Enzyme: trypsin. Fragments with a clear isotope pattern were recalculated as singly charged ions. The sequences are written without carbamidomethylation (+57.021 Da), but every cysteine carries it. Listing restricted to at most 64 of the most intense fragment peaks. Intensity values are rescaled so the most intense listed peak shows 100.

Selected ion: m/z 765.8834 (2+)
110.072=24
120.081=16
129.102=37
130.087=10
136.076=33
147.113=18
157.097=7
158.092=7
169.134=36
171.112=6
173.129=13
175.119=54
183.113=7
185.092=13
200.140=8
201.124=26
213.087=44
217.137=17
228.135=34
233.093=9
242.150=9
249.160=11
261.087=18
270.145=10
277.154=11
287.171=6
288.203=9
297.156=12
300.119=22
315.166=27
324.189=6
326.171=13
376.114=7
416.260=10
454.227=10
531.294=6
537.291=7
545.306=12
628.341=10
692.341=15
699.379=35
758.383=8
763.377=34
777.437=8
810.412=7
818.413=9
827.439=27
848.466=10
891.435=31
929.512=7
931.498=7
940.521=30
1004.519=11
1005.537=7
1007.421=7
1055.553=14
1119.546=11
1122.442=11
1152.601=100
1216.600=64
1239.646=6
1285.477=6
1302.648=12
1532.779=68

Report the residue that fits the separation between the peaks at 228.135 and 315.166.
Between the peaks lies a gap of 87.031, matching serine (S), for which the residue mass is 87.032.

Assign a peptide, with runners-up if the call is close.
{"GGLSPDLQAM[Oxidation]EQIR": "99%"}

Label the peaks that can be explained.
y1-17 = 158.09; y1 = 175.12; a3 = 200.14; b3 = 228.14; a4 = 287.17; y2 = 288.20; b4-18 = 297.16; int(SPD) = 300.12; b4 = 315.17; int(PDL) = 326.17; y3 = 416.26; int(PDLQ) = 454.23; y4 = 545.31; y5-64 = 628.34; y5 = 692.34; y6-64 = 699.38; y6 = 763.38; y7-64 = 827.44; y7 = 891.44; y8-64 = 940.52; y8 = 1004.52; y9-64 = 1055.55; y9 = 1119.55; y10-64 = 1152.60; y10 = 1216.60